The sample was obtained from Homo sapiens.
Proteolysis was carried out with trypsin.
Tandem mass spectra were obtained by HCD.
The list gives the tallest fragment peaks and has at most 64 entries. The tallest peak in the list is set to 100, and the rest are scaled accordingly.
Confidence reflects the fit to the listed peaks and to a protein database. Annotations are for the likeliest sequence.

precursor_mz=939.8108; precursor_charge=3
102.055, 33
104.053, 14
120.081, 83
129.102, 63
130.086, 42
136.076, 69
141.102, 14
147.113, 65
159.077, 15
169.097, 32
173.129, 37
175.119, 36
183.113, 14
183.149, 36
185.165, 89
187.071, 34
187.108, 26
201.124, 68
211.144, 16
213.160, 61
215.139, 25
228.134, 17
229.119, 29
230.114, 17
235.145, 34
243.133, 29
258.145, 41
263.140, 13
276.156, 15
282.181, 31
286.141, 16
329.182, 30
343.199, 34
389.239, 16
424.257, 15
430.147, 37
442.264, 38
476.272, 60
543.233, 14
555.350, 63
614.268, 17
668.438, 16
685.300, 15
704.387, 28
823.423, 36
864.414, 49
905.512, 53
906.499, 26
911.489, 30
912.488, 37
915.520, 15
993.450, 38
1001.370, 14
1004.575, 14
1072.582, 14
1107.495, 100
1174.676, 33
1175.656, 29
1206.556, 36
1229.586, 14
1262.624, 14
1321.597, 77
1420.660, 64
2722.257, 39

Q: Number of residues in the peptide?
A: Length: 26 residues.

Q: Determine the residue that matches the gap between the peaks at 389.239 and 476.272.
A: The gap amounts to 87.033; the matching residue is serine (S) at residue mass 87.032.

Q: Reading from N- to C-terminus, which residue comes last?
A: K, that is, lysine.

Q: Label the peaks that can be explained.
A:
147.113 y1 +K
276.156 y2 +E
389.239 y3 +I
476.272 y4 +S
704.387 y6 +DL
864.414 y7 +C[Carbamidomethyl]
993.450 y8 +E
1107.495 y9 +N
1206.556 y10 +V
1321.597 y11 +D
1420.660 y12 +V
213.160 b2 +VI
442.264 b5 +SAA
555.350 b6 +L
668.438 b7 +L
912.488 b9 +ED
129.102 y1-H2O
130.086 y1-NH3
258.145 y2-H2O
282.181 b3-H2O
424.257 b5-H2O
185.165 a2
159.077 int. SA
173.129 int. IS-CO
183.113 int. IS-H2O
187.071 int. GE
201.124 int. IS
215.139 int. LE-CO
229.119 int. EV
230.114 int. SAA
243.133 int. LE
286.141 int. VGE
343.199 int. ISAA
102.055 immonium E

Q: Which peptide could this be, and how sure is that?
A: VISAALLEDTVGEVVDVNEC[Carbamidomethyl]DLSIEK (confident, 99%)

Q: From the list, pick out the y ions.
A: y1, y2, y3, y4, y6, y7, y8, y9, y10, y11 and y12.

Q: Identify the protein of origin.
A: Calmodulin-regulated spectrin-associated protein 1 (CAMSAP1, Q5T5Y3), residues 1001 to 1026.